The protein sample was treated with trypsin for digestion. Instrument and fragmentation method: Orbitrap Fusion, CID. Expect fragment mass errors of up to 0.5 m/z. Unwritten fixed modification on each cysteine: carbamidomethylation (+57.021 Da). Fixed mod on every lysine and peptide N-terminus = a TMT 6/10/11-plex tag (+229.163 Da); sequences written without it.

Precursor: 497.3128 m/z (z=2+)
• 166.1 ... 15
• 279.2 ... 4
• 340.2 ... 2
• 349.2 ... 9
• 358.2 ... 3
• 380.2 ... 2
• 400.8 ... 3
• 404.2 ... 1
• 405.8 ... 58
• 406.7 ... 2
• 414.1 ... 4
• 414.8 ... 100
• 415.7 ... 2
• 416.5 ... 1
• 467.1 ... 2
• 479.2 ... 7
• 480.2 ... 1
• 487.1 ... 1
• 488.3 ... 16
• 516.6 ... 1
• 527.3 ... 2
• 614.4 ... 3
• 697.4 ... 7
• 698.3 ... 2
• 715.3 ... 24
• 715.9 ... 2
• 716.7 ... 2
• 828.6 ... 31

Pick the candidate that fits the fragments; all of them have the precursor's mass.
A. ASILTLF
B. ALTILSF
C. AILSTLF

Option C, AILSTLF.

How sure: 85%
Close rivals: AIISTIF (15%)
Peak assignments for the first candidate:
  166.1 y1
  279.2 y2
  380.2 y3
  414.1 b2
  488.3 prec-18(2+)
  614.4 b4
  697.4 b5-18
  698.3 b5-18 isotope
  715.3 b5
  828.6 b6